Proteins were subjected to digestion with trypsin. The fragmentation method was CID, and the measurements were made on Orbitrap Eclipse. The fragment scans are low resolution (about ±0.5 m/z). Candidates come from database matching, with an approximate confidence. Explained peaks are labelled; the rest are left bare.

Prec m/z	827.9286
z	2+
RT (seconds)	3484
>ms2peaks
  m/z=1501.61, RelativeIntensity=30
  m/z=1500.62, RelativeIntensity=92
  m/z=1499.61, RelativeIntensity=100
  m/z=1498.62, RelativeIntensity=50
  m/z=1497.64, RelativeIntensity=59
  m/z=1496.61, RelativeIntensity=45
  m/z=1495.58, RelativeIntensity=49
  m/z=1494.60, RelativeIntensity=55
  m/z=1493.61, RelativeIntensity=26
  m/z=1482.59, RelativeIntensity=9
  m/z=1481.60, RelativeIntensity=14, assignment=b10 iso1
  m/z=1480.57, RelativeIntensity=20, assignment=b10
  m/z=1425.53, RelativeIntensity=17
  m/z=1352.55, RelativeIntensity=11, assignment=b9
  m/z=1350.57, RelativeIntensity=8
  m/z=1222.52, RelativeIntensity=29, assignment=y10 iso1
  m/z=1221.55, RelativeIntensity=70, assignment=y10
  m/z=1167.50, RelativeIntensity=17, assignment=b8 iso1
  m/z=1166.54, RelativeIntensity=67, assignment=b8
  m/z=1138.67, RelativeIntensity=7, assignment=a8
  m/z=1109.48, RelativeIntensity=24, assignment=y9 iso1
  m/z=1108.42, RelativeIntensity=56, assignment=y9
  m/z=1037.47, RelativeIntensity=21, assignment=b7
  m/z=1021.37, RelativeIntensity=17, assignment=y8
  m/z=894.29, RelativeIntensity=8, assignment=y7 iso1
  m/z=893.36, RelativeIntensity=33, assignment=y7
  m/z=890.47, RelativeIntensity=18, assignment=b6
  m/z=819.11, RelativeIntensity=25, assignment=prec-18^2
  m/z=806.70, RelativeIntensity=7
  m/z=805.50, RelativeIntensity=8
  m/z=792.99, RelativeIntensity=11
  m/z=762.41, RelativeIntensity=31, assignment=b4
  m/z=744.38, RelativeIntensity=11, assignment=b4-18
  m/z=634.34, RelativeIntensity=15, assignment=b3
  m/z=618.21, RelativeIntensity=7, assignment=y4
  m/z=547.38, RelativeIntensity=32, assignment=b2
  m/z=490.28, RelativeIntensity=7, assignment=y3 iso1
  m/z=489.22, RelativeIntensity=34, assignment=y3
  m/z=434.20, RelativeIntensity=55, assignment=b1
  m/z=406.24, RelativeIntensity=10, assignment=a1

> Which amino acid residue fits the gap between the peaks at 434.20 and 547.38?
The interval measures 113.18 and matches leucine or isoleucine (L/I), residue mass 113.08.

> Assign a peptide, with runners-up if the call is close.
  (+304.21)-EISQAGFEWQR	99%

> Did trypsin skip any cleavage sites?
Missed cleavages: none.

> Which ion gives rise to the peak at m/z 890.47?
Peak at m/z 890.47, assigned b6: the first 6 residues (EISQAG), charge 1+.